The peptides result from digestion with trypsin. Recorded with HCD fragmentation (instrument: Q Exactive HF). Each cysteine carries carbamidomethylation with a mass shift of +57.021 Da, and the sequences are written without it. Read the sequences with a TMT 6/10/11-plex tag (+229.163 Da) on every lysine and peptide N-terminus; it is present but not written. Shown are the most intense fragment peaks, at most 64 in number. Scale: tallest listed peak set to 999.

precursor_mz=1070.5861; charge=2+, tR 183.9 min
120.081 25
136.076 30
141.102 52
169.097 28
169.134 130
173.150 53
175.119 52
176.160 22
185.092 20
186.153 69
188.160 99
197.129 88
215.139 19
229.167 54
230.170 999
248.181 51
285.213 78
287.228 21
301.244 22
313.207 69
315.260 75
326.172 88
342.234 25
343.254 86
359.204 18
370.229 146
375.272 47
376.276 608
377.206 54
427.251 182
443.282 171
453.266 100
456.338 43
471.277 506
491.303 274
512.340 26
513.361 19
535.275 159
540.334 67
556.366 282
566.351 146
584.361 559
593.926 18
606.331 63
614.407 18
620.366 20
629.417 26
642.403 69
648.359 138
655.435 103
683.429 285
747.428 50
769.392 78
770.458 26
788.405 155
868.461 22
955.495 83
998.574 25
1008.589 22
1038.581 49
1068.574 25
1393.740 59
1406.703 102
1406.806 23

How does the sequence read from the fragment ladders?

The neutral mass is 2139.158 Da for the 2+ precursor at m/z 1070.5861.

Series: y; read from: C-terminus; start: water plus a proton (19.018):
y1 376.276: +357.258 = K(+229.16)
y2 491.303: +115.027 = D
y3 606.331: +115.028 = D
y4 769.392: +163.061 = Y
y5 868.461: +99.069 = V
y6 955.495: +87.034 = S
y7 1068.574: +113.079 = L/I
y(n) 1393.740: +325.166 = an open gap
Difference between MH+ and the last y ion: 746.42 = an open gap

b series, N-terminal end first, starting from the mass of a proton (1.007):
b1 377.206: +376.199 = M(+15.99) with the terminal +229.16
b3 535.275: +158.069 = a gap, perhaps A + S, or G + T
b4 648.359: +113.084 = L/I
b5 747.428: +99.069 = V

These singly charged ions give only part of the sequence: M[+15.9949]<gap 158.069>LV<gap 325.166>LSVYDDK. I and L are not distinguished.

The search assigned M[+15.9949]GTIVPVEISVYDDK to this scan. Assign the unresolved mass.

- GT: calculated 158.069, observed 158.069
- PVE: calculated 325.164, observed 325.166
Whole peptide: calculated 2139.154 Da, measured 2139.158.

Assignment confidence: 99%
Matched peaks:
136.076: immonium Y
230.170: intact tag
326.172: internal PVE
370.229: b2-CH4SO
376.276: y1
377.206: b1
471.277: b3-CH4SO
491.303: y2
535.275: b3
584.361: b4-CH4SO
606.331: y3
620.366: a4
648.359: b4
683.429: b5-CH4SO
747.428: b5
769.392: y4
868.461: y5
955.495: y6
1008.589: b8-CH4SO
1038.581: p-CH4SO²⁺
1068.574: y7
1393.740: y10
Looks chimeric with: LLGEAGLDAPADPAFNPSR (2+, m/z 1070.56): y1 175.119, y3 359.204, b2 456.338, b3 513.361, b4 642.403, b6 770.458, y7 788.405, b8 998.574